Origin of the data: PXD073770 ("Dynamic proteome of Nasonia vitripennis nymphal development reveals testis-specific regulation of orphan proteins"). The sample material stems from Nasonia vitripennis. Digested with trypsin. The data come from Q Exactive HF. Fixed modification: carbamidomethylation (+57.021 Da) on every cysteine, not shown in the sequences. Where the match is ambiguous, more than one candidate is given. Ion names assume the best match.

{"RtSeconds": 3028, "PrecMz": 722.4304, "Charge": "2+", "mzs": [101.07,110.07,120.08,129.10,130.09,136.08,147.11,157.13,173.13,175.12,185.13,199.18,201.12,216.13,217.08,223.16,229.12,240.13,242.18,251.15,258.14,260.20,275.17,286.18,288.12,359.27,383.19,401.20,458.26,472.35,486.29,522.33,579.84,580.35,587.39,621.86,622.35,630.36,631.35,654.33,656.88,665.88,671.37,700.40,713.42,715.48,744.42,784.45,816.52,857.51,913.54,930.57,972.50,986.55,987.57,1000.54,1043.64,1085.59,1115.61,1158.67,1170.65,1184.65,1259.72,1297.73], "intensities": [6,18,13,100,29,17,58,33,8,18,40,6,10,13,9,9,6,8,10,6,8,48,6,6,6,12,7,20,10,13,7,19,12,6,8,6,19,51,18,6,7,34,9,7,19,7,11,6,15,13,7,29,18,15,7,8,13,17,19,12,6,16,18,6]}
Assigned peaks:
mz,ion
129.10,y1-H2O
130.09,y1-NH3
147.11,y1
157.13,a2
185.13,b2
201.12,int DL-CO
217.08,int TD
229.12,int DL
242.18,y2-H2O
260.20,y2
286.18,b3
288.12,int ATD
359.27,y3
383.19,b4-H2O
401.20,b4
458.26,int TKDI
472.35,y4
522.33,y9++
579.84,y10++
630.36,y11++
656.88,y12-H2O++
665.88,y12++
713.42,precursor-H2O++
816.52,y7
913.54,y8-NH3
930.57,y8
972.50,b9
1043.64,y9
1085.59,b10
1158.67,y10
1184.65,b11
1259.72,y11
1297.73,b12
Candidate: LATDLNTKDIVLK 90%
PTMs: none | Explained intensity: 69% | Cleavages seen: 10 of 12 | Source protein: Succinate--CoA ligase [ADP-forming] subunit beta, mitochondrial (A0A7M7J8D2) | Protein positions: 535-547 | Species: Nasonia vitripennis | Stretches of unproven order: T7-D9